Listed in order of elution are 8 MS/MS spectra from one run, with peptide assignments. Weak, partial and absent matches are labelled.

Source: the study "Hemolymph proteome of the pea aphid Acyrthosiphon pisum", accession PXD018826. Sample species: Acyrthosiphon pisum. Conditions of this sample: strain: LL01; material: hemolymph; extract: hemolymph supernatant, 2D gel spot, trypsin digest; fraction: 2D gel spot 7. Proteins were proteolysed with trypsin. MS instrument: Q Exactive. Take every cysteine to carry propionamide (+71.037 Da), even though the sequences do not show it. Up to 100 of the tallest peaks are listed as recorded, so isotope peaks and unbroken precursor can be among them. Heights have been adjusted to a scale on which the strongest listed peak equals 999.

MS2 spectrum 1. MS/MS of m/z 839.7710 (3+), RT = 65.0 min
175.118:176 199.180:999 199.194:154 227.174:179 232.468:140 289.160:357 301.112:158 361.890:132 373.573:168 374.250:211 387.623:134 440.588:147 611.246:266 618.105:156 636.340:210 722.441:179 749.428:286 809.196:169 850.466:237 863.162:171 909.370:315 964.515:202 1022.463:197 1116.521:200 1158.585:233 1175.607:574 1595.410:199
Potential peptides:
- LIGDAAKNQVAM(+15.99)NPNNTIFDAKR (confidence 0.90)
Modified residues: oxidation on M12
Precursor mass error: +4.2 ppm
Bond coverage: 8 of 22
Labelled peaks:
ion	m/z
y1	175.118
a2	199.180
b2	227.174
y3	374.250
y5	636.340
y6	749.428
y7	850.466
y8	964.515
y10-NH3	1158.585
y10	1175.607

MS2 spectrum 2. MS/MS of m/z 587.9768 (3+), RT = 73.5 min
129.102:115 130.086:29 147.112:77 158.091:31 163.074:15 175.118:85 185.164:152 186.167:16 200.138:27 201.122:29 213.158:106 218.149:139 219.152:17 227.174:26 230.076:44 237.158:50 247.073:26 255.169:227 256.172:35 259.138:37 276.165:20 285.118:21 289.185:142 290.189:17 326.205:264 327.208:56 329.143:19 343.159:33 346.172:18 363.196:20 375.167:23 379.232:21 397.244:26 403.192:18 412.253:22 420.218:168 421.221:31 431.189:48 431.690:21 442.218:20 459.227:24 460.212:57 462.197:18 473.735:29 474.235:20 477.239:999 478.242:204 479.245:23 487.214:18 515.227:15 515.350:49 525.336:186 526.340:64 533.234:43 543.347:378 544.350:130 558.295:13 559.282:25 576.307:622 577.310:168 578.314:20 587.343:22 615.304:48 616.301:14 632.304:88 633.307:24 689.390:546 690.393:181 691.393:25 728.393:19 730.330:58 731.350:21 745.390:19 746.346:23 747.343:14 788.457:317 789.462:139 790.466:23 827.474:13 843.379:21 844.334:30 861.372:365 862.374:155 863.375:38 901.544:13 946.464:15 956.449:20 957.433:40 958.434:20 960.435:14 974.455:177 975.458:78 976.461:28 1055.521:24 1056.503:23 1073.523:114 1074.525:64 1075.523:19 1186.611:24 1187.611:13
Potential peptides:
- MDKSAVNDIVLVGGSTR (confidence 0.99)
Modified residues: none
Precursor mass error: -0.3 ppm
Bond coverage: 15 of 16
From protein: Heat shock 70 kDa protein cognate 4 (A0A8R2A5A3)
Labelled peaks:
ion	m/z
y1-NH3	158.091
y1	175.118
internal IV-CO	185.164
internal IV-CO 13C	186.167
internal IV	213.158
internal ND	230.076
b2	247.073
y2-NH3	259.138
y2	276.165
internal VND	329.143
internal NDI	343.159
y3-NH3	346.172
y3	363.196
b3	375.167
y4-NH3	403.192
y4	420.218
y4 13C	421.221
b8++	431.189
b8++ 13C	431.690
y5-H2O	459.227
y5-NH3	460.212
b4	462.197
y5	477.239
y5 13C	478.242
y5 13C2	479.245
b5-H2O	515.227
b5	533.234
y6-H2O	558.295
y6-NH3	559.282
y6	576.307
y6 13C	577.310
y6 13C2	578.314
b6	632.304
b6 13C	633.307
y7	689.390
y7 13C	690.393
y7 13C2	691.393
b7	746.346
b7 13C	747.343
y8	788.457
y8 13C	789.462
y8 13C2	790.466
b8	861.372
b8 13C	862.374
b8 13C2	863.375
y9	901.544
a9	946.464
b9-H2O	956.449
b9-NH3	957.433
b9-NH3 13C	958.434
b9	974.455
b9 13C	975.458
b9 13C2	976.461
b10-H2O	1055.521
b10-NH3	1056.503
b10	1073.523
b10 13C	1074.525
b10 13C2	1075.523
b11	1186.611
b11 13C	1187.611

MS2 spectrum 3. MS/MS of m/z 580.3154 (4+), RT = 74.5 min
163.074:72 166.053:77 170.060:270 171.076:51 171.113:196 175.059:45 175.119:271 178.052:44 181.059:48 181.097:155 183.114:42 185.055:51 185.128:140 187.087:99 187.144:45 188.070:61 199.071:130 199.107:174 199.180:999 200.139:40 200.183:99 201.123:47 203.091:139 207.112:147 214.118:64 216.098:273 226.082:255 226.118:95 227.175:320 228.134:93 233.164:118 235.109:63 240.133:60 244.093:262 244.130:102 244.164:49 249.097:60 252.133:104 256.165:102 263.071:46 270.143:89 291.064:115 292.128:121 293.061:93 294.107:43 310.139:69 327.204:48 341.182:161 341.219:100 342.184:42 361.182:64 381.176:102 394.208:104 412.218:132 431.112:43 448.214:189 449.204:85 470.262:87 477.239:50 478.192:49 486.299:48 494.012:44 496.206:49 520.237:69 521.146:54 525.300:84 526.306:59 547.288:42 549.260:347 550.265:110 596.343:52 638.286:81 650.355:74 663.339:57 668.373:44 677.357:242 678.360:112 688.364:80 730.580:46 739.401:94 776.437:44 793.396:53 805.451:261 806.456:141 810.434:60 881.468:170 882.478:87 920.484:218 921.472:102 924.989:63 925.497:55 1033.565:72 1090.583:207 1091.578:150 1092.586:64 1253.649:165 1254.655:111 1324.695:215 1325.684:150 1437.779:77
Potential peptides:
- IINEPTAAAIAYGLDKKTSGER (confidence 0.99)
Modified residues: none
Precursor mass error: +2.0 ppm
Bond coverage: 18 of 21
Labelled peaks:
ion	m/z
internal GL	171.113
y1	175.119
y3++	181.097
internal AI	185.128
internal PT	199.107
a2	199.180
internal IN-CO	200.139
a2 13C	200.183
internal AY-CO	207.112
internal AAA	214.118
y4-NH3++	216.098
internal NE-H2O	226.082
b2	227.175
internal IN	228.134
internal AY	235.109
internal NE	244.093
internal DK	244.130
internal PTA-H2O	252.133
internal AAI	256.165
internal PTA	270.143
internal AYG	292.128
internal AAAI	327.204
internal PTAA	341.182
b3	341.219
internal PTAA 13C	342.184
y3	361.182
internal PTAAA	412.218
y4	448.214
internal YGLD	449.204
b4	470.262
internal PTAAAI	525.300
internal PTAAAI 13C	526.306
y5	549.260
y5 13C	550.265
b6-H2O	650.355
b6	668.373
y6	677.357
y6 13C	678.360
b7	739.401
b8-NH3	793.396
y7	805.451
y7 13C	806.456
b8	810.434
b9	881.468
b9 13C	882.478
y8	920.484
y18++	924.989
y18++ 13C	925.497
y9	1033.565
y10	1090.583
y10 13C	1091.578
y10 13C2	1092.586
y11	1253.649
y11 13C	1254.655
y12	1324.695
y13	1437.779

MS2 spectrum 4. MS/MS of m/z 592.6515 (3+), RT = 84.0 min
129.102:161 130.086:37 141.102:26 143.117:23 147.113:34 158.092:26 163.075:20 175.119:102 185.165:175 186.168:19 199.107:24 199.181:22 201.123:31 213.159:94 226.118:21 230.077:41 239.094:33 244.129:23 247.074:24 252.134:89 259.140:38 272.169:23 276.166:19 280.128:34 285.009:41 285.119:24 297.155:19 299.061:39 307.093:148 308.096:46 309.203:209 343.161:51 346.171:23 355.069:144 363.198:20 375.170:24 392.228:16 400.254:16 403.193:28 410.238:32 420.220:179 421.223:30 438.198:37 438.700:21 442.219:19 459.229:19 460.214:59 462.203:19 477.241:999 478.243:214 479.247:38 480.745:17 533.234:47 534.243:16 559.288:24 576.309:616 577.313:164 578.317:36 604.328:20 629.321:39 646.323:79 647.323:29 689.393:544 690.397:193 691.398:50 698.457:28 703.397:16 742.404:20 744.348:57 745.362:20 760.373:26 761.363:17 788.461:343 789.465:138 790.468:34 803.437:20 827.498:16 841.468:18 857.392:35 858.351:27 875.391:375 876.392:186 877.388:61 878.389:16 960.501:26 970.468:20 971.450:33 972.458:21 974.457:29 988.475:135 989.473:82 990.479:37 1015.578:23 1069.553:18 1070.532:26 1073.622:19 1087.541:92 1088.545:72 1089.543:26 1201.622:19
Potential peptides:
- MDKSAINDIVLVGGSTR (confidence 0.99)
Modified residues: none
Precursor mass error: +4.5 ppm
Bond coverage: 14 of 16
From protein: Heat shock 70 kDa protein cognate 4 (A0A8R2A6W2)
Labelled peaks:
ion	m/z
y1-NH3	158.092
y1	175.119
internal IV-CO	185.165
internal IV-CO 13C	186.168
internal IV	213.159
internal ND	230.077
internal DK	244.129
b2	247.074
y2-NH3	259.140
y2	276.166
internal IND	343.161
y3-NH3	346.171
y3	363.198
b3	375.170
internal KSAI	400.254
y4-NH3	403.193
y4	420.220
y4 13C	421.223
b8++	438.198
b8++ 13C	438.700
y5-H2O	459.229
y5-NH3	460.214
b4	462.203
y5	477.241
y5 13C	478.243
y5 13C2	479.247
b5	533.234
y6-NH3	559.288
y6	576.309
y6 13C	577.313
y6 13C2	578.317
b6	646.323
b6 13C	647.323
y7	689.393
y7 13C	690.397
y7 13C2	691.398
y8	788.461
y8 13C	789.465
y8 13C2	790.468
b8	875.391
b8 13C	876.392
b8 13C2	877.388
b8 13C3	878.389
b9-H2O	970.468
b9-NH3	971.450
b9-NH3 13C	972.458
b9	988.475
b9 13C	989.473
b9 13C2	990.479
b10	1087.541
b10 13C	1088.545
b10 13C2	1089.543

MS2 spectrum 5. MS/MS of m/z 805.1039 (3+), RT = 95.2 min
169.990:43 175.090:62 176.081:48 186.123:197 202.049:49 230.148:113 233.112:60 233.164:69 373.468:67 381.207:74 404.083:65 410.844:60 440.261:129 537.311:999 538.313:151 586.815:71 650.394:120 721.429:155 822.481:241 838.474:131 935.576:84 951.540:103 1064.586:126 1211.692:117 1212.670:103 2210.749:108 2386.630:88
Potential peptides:
- AM(+15.99)TKDNNLLGKFELTAIPPAPR (confidence 0.90)
Modified residues: oxidation on M2
Precursor mass error: +2.6 ppm
Bond coverage: 7 of 21
From protein: Heat shock 70 kDa protein cognate 4 (A0A8R2A5A3)
Labelled peaks:
ion	m/z
internal GK	186.123
internal TK	230.148
y4	440.261
y5	537.311
y5 13C	538.313
y6	650.394
y7	721.429
y8	822.481
y9	935.576
y11	1211.692

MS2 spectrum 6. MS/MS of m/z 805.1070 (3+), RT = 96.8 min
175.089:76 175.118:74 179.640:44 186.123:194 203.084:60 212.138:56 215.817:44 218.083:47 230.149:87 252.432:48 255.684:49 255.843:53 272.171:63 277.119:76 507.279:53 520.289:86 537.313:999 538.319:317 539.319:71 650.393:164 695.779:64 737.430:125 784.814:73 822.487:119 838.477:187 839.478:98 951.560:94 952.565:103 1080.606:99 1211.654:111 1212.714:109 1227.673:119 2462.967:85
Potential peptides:
- AMTKDNNLLGKFELTSIPPAPR (confidence 0.90)
Modified residues: none
Precursor mass error: +6.5 ppm
Bond coverage: 10 of 21
From protein: Heat shock 70 kDa protein cognate 4 (A0A8R2A6W2)
Labelled peaks:
ion	m/z
a2	175.089
y1	175.118
internal GK	186.123
b2	203.084
internal TK-H2O	212.138
internal TK	230.149
y2	272.171
internal FE	277.119
y5-NH3	520.289
y5	537.313
y5 13C	538.319
y5 13C2	539.319
y6	650.393
y7	737.430
y8	838.477
y8 13C	839.478
y9	951.560
y9 13C	952.565
y10	1080.606
y11	1227.673

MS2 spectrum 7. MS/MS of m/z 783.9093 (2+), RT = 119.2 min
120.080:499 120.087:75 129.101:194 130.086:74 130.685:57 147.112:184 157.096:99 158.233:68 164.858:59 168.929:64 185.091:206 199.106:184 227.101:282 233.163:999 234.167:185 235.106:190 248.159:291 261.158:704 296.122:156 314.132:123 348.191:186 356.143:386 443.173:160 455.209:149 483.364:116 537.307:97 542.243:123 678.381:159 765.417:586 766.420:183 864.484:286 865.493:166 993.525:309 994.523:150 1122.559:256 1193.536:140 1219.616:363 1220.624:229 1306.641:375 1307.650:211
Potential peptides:
- IFSPEEVSSMVLTK (confidence 0.99)
Modified residues: none
Precursor mass error: +1.9 ppm
Bond coverage: 9 of 13
From protein: Heat shock 70 kDa protein cognate 4 (A0A8R2A6W2)
Labelled peaks:
ion	m/z
F immonium	120.080
y1-H2O	129.101
y1-NH3	130.086
y1	147.112
internal SP-CO	157.096
internal SP	185.091
internal PE-CO	199.106
internal PE	227.101
a2	233.163
a2 13C	234.167
internal FS	235.106
y2	248.159
b2	261.158
internal SPE-H2O	296.122
internal SPE	314.132
b3	348.191
internal PEE	356.143
internal SPEE	443.173
internal PEEV	455.209
internal PEEVS	542.243
y6	678.381
y7	765.417
y7 13C	766.420
y8	864.484
y8 13C	865.493
y9	993.525
y9 13C	994.523
y10	1122.559
y11	1219.616
y11 13C	1220.624
y12	1306.641
y12 13C	1307.650

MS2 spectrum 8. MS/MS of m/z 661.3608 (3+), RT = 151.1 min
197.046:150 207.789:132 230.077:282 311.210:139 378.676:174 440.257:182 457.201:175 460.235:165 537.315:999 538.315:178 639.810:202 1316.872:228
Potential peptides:
- DNNLLGKFELTSIPPAPR (confidence 0.60)
Labelled peaks:
ion	m/z
b2	230.077
y4	440.257
b4	457.201
y5	537.315
y5 13C	538.315